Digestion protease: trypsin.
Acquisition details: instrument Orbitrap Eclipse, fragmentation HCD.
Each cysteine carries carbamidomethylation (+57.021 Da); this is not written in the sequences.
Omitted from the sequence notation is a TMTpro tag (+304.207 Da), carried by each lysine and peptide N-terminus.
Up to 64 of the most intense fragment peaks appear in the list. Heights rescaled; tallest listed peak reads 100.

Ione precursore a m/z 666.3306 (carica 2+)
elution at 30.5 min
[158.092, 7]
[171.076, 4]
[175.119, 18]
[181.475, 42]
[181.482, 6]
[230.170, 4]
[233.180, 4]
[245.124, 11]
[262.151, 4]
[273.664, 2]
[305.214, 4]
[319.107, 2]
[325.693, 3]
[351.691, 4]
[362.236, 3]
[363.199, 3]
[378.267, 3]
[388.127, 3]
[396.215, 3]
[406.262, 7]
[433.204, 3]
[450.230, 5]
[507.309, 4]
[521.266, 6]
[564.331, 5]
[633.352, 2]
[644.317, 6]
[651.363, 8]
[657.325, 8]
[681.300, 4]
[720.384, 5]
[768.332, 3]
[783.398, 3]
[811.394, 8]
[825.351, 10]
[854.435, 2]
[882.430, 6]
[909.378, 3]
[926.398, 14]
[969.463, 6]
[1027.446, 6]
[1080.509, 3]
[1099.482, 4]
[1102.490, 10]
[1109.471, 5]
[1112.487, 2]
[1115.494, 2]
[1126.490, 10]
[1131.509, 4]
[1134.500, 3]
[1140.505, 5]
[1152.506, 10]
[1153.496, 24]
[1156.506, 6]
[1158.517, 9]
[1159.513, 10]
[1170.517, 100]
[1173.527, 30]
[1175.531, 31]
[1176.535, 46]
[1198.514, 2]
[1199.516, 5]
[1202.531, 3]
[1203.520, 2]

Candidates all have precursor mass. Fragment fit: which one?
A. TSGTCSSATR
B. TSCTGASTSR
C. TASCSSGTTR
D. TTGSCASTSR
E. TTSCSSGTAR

TTGSCASTSR, listed as D. In terms of matched b and y ions, the counts are 7 for A, 10 for B, 7 for C, 16 for D and 5 for E.

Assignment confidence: firm
Identified fragments: 158.092 is y1-NH3 | 175.119 is y1 | 245.124 is y2-NH3 | 262.151 is y2 | 305.214 is whole tag | 319.107 is internal SCA | 363.199 is y3 | 378.267 is a1 | 406.262 is b1 | 433.204 is y4-NH3 | 450.230 is y4 | 507.309 is b2 | 521.266 is y5 | 564.331 is b3 | 633.352 is b4-H2O | 651.363 is b4 | 657.325 is p-H2O 2+ | 681.300 is y6 | 768.332 is y7 | 783.398 is a5 | 811.394 is b5 | 825.351 is y8 | 854.435 is a6 | 882.430 is b6 | 909.378 is y9-NH3 | 926.398 is y9 | 969.463 is b7